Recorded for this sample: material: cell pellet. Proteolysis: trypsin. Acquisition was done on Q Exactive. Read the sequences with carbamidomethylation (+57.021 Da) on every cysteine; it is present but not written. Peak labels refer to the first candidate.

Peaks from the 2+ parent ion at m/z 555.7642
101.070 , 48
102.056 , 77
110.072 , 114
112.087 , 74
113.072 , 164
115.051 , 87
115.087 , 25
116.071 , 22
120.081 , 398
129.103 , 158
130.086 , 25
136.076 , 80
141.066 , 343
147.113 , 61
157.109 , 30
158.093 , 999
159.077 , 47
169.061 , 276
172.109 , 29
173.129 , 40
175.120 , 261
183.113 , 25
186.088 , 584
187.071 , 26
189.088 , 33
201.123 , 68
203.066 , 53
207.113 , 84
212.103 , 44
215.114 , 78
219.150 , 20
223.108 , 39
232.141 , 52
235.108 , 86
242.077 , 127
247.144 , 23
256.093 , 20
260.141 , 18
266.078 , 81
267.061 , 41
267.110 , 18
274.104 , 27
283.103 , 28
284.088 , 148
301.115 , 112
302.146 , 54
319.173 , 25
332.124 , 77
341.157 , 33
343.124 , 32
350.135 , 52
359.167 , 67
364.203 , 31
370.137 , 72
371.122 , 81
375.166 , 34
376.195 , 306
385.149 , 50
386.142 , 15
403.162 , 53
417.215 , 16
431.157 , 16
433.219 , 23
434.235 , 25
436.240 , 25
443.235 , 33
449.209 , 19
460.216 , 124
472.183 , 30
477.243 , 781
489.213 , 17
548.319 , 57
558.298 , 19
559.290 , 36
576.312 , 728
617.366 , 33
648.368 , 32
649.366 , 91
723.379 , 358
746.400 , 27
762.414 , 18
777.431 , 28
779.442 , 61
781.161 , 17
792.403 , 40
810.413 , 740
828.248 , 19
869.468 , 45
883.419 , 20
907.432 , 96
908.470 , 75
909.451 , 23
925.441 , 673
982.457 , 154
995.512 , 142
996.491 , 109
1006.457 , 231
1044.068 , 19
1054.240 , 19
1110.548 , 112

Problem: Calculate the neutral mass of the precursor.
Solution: In daltons, 1109.514, from (m/z − 1.00728) × 2.

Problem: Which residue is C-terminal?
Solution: Arginine, written R.

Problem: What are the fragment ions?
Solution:
y(1)	175.12
y(2)	232.14
y(3)	319.17
y(4)	376.20
y(5)	477.24
y(6)	576.31
y(7)	723.38
y(8)	810.41
y(9)	925.44
b(2)	186.09
b(3)	301.12
y(1)-H2O	157.11
y(2)-NH3	215.11
y(3)-NH3	302.15
y(4)-NH3	359.17
y(5)-NH3	460.22
y(6)-H2O	558.30
y(6)-NH3	559.29
y(8)-H2O	792.40
y(9)-H2O	907.43
b(2)-NH3	169.06
b(3)-H2O	283.10
b(3)-NH3	284.09
b(4)-H2O	370.14
b(4)-NH3	371.12
a(2)	158.09
internal TG-H2O	141.07
internal TG	159.08
internal VT-CO	173.13
internal VT-H2O	183.11
internal AD	187.07
internal VT	201.12
internal DS	203.07
internal SF-CO	207.11
internal FV-CO	219.15
internal SF	235.11
internal FV	247.14
internal ADS-H2O	256.09
internal ADS	274.10
internal DSF-H2O	332.12
internal DSF	350.14
immonium R-NH3	112.09
immonium F	120.08

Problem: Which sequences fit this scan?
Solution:
  NADSFVTGSGR: almost certain